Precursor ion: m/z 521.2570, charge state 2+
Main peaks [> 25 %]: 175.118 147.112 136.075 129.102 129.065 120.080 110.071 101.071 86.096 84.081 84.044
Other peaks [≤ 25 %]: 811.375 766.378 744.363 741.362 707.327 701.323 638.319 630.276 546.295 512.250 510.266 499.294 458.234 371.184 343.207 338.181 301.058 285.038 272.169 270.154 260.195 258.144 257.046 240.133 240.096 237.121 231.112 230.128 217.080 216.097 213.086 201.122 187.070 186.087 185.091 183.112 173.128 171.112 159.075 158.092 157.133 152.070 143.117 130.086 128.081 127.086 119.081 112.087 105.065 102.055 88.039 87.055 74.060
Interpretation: QFQQTAYR (90%)
Modifications: none; Intensity explained: 27%; Bond coverage: 5 of 7; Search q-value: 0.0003; Source protein: Ras-specific guanine nucleotide-releasing factor 2 (Rasgrf2, P70392); Position in protein: 1146-1153; Precursor neutral mass: 1040.499 Da; Order not fixed by the main ion series: Q1-F2, T5-A6
Assignments:
ion	m/z
Imm-T	74.06
Imm-Q-NH3	84.04
a1	101.07
Imm-R-NH3	112.09
Imm-F	120.08
Imm-Y	136.08
y1-NH3	158.09
y1	175.12
y2	338.18
y4	510.27
precursor-H2O++	512.25
y5	638.32
y6	766.38

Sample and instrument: The sample is from Mus musculus. The sample: treatment: proximity labeling with Lamp1 bait. Peptides were generated by digestion with trypsin. The mass spectrometer used was Q Exactive, with HCD as the fragmentation method.